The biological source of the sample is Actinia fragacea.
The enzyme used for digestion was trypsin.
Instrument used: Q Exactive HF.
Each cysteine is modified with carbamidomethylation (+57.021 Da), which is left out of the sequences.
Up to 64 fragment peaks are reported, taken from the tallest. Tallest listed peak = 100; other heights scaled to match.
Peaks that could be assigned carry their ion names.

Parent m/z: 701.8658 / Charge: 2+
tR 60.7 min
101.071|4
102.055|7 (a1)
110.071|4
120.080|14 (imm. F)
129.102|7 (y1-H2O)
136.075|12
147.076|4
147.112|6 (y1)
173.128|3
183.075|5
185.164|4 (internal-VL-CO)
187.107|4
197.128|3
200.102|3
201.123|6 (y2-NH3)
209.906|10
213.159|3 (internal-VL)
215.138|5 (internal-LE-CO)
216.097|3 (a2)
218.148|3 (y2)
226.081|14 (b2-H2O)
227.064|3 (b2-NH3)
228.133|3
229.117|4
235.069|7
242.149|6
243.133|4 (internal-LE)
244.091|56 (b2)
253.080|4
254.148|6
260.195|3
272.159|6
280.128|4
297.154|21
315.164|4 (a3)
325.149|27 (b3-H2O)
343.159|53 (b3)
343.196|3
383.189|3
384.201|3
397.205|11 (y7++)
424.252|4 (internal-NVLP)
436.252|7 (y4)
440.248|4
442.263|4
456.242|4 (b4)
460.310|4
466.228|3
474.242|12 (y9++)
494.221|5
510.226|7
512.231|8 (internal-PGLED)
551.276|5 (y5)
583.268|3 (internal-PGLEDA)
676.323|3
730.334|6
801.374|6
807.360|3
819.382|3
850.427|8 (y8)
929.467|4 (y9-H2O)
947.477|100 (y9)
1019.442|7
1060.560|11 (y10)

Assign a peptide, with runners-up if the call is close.
#1 ENVLPGLEDAFAK (99%)

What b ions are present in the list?
b2, b3 and b4.

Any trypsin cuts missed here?
None were missed.